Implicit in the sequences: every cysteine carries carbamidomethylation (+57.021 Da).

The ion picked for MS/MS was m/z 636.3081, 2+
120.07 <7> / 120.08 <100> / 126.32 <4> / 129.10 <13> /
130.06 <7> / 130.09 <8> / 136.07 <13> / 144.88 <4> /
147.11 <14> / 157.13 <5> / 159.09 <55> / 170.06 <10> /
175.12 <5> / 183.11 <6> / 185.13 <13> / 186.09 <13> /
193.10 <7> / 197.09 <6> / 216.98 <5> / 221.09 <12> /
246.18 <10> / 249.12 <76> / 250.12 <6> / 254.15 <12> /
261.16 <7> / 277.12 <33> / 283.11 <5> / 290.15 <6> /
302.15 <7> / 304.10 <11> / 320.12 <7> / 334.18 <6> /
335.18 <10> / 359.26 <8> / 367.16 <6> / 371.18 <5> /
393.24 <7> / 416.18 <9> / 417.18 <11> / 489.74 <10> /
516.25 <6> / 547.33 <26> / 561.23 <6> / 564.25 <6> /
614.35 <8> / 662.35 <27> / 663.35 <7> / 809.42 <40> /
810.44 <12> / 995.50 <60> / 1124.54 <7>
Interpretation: FEWFDGMLVK, 99%
Theoretical neutral mass: 1270.6056 Da
Precursor error: -3.1 ppm
Explained intensity: 69%
Cleavages seen: 8 of 9
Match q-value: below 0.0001
Organism: Saccharomyces cerevisiae
Neutral mass: 1270.602 Da
Marked peaks:
147.11  y1
246.18  y2
359.26  y3
547.33  y5
662.35  y6
809.42  y7
995.50  y8
1124.54  y9
277.12  b2
129.10  y1-H2O
130.09  y1-NH3
489.74  y8-NH3^2
249.12  a2
302.15  internal GML
304.10  internal DGM
320.12  internal FDG
417.18  internal DGML
120.08  F immonium
159.09  W immonium

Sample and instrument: This sample is of Saccharomyces cerevisiae origin. Recorded for this sample: method: Orbitrap Fusion Lumos, C-terminal FLAG tag dataset. For digestion, trypsin was used.